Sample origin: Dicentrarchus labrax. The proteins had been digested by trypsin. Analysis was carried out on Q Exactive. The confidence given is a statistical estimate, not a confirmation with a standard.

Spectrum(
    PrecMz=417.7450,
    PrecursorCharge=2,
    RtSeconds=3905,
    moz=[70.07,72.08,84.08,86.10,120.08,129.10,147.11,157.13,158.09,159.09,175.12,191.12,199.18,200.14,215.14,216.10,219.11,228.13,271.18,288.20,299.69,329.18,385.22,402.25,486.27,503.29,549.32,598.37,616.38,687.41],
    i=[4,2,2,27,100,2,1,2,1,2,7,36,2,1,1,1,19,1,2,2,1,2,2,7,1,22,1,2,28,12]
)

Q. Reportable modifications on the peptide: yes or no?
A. None.

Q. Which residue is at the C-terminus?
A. That is arginine (R).

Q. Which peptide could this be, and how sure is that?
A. FALTNLR
Estimated probability: 0.99
Alternatives: none

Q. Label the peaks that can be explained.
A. 175.12 is y1, 288.20 is y2, 402.25 is y3, 503.29 is y4, 616.38 is y5, 687.41 is y6, 219.11 is b2, 158.09 is y1-NH3, 271.18 is y2-NH3, 385.22 is y3-NH3, 486.27 is y4-NH3, 598.37 is y5-H2O, 299.69 is y5-H2O^2, 191.12 is a2, 200.14 is int. NL-CO, 215.14 is int. LT, 216.10 is int. TN, 228.13 is int. NL, 329.18 is int. LTN, 86.10 is immonium L/I, 120.08 is immonium F